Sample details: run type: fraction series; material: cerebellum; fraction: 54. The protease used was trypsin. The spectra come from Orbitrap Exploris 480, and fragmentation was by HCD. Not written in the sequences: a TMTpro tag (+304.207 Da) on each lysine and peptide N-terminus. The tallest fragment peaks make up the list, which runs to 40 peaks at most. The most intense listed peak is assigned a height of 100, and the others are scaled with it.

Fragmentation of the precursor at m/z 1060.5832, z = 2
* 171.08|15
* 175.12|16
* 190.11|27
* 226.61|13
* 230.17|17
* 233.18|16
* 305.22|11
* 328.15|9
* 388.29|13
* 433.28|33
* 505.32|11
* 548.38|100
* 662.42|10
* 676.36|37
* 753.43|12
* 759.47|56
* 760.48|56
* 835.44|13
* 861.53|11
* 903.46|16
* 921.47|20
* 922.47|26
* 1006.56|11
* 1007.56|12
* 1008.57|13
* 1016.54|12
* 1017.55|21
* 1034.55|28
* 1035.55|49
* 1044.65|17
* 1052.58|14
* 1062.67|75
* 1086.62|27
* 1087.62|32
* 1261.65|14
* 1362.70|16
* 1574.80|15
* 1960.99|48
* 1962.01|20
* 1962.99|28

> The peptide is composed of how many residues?
Residue count: 15.

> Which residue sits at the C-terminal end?
That is lysine (K).

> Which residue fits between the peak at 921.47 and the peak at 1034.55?
Gap 113.08: leucine or isoleucine (L/I), residue mass 113.08.

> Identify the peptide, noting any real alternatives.
* QAGDGTSLPETPNPK (confident)

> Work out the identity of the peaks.
548.38: y2, 662.42: y3, 759.47: y4, 1086.62: y7, 433.28: b1, 676.36: b4, 921.47: b7, 1034.55: b8, 835.44: y14-H2O++, 903.46: b7-H2O, 1016.54: b8-H2O, 1006.56: a8, 328.15: PET internal, 305.22: tag ion, 1007.56: a8 isotope, 1008.57: a8 2nd isotope, 1087.62: y7 isotope

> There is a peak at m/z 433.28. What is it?
m/z 433.28 corresponds to b1, i.e. the first residue (Q), charge 1+.

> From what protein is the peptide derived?
Delphilin (Grid2ip, Q0QWG9), residues 528 to 542.